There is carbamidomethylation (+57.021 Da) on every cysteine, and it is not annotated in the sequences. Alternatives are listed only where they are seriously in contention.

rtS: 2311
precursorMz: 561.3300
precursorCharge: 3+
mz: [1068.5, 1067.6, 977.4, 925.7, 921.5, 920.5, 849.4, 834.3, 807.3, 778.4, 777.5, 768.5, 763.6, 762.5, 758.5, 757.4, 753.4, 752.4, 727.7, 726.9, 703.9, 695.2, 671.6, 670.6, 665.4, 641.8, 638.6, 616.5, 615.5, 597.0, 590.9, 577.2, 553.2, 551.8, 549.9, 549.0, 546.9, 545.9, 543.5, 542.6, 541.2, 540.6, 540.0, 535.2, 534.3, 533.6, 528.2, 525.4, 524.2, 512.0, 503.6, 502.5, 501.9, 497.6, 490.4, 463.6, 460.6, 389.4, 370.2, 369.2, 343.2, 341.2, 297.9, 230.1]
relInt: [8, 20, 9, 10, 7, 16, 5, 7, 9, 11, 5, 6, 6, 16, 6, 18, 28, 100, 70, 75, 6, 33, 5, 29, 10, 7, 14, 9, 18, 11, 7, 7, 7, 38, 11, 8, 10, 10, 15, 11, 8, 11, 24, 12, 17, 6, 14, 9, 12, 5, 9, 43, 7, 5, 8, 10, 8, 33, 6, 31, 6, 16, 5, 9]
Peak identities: {"y4": 389.4, "y5": 502.5, "y6": 615.5, "y7": 762.5, "y8": 925.7, "y8 2+": 463.6, "y11 2+": 597.0, "y12 2+": 670.6, "y13 2+": 726.9, "b2": 230.1, "b3": 343.2, "b4": 490.4, "b7": 757.4, "b8": 920.5, "b9": 1067.6, "b9 2+": 534.3, "b10 2+": 590.9, "b14 2+": 768.5, "b11-H2O 2+": 638.6, "y5 isotope": 503.6, "y6 isotope": 616.5, "b7 isotope": 758.5, "y7 isotope": 763.6, "b8 isotope": 921.5, "b9 isotope": 1068.5}
Candidate: TKIM(ox)APVYFILGGKK - 99%
Monoisotopic mass: 1680.9637 Da | Intensity explained: 40% | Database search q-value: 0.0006 | Protein's organism: Mus musculus | Neutral mass: 1680.968 Da

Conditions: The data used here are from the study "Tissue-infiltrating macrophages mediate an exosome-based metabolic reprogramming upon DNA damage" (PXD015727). Origin (species): Mus musculus. Recorded for this sample: run type: fraction series; material: bone marrow-derived macrophage conditioned medium; medium: serum-free medium; time: 24 hours culture; extract: SDS-PAGE gel slices, in-gel trypsin digest. Cleaved with trypsin. Analysis was carried out on LTQ Orbitrap. Fragment masses are of low resolution, good to about 0.5 m/z.